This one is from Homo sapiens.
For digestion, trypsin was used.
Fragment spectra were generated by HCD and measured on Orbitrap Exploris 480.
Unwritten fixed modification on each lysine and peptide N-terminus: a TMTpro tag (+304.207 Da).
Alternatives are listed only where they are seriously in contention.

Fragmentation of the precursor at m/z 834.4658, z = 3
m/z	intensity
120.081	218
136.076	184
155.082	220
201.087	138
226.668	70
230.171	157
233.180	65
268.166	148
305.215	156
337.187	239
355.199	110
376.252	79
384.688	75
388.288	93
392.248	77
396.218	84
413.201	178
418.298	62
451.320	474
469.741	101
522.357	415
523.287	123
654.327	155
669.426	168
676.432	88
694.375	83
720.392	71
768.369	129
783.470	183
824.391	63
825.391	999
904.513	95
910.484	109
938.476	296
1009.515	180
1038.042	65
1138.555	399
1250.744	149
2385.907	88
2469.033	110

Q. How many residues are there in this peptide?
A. Number of residues: 19.

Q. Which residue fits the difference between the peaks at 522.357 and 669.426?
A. The spacing of 147.069 matches phenylalanine (F), whose residue mass is 147.068.

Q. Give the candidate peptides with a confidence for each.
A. SMMGGGLAEIPGLSINFAK
Confidence in the match: very high
Runners-up: none found

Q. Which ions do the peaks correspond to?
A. 451.320 (y1); 522.357 (y2); 669.426 (y3); 783.470 (y4); 1250.744 (y9); 392.248 (b1); 523.287 (b2); 654.327 (b3); 768.369 (b5); 825.391 (b6); 938.476 (b7); 1009.515 (b8); 1138.555 (b9); 910.484 (a7); 155.082 (PG internal); 201.087 (AE internal); 268.166 (IPG internal); 355.199 (PGLS internal); 120.081 (imm F); 305.215 (cleaved tag)

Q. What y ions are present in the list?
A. y1, y2, y3, y4 and y9.